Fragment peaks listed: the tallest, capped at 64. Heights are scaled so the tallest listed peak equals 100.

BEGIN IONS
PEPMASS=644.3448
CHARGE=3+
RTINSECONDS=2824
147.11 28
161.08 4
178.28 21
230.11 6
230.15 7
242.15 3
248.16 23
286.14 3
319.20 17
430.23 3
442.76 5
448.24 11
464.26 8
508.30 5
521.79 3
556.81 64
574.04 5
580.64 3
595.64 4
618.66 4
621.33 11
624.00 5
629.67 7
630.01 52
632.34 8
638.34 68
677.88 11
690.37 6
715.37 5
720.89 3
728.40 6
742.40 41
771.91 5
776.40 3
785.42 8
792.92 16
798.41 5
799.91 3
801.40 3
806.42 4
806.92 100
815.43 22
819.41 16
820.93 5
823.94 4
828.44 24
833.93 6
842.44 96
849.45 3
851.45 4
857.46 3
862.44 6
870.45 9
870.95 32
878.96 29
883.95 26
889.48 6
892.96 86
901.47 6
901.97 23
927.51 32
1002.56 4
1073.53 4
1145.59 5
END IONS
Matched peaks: 147.11: y1 +K | 248.16: y2 +T | 319.20: y3 +A | 448.24: y4 +E | 690.37: y6 +LE | 819.41: y7 +E | 823.94: y14++ | 728.40: b6 | 442.76: b7++ +R | 556.81: b9++ +LD | 621.33: b10++ +E | 677.88: b11++ +L | 742.40: b12++ +E | 806.92: b13++ +E | 842.44: b14++ +A | 892.96: b15++ +T | 230.15: y2-H2O | 430.23: y4-H2O | 801.40: y7-H2O | 715.37: y12-NH3++ | 771.91: y13-NH3++ | 815.43: y14-NH3++ | 878.96: y15-H2O++ | 798.41: b13-NH3++ | 833.93: b14-NH3++ | 883.95: b15-H2O++ | 638.34: precursor-H2O+++
Possible peptides:
1) (carb)-LQSLSRRLDELEEATK [85%]
PTMs: carbamylation on the N-terminus; Monoisotopic mass: 1930.0120 Da; Precursor error: +0.3 ppm; Bonds covered: 10 of 15; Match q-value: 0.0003; Neutral mass: 1930.013 Da; Stretches of unproven order: L1-Q2, S3-R6, L8-D9

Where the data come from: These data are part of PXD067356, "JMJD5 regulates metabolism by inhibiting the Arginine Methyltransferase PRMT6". Species in the dataset: Homo sapiens and Mus musculus. Sample conditions: genotype: JMJD5 catalytically dead mutant. Proteolytic enzyme: trypsin. Instrument = Orbitrap Fusion Lumos; fragmentation = HCD.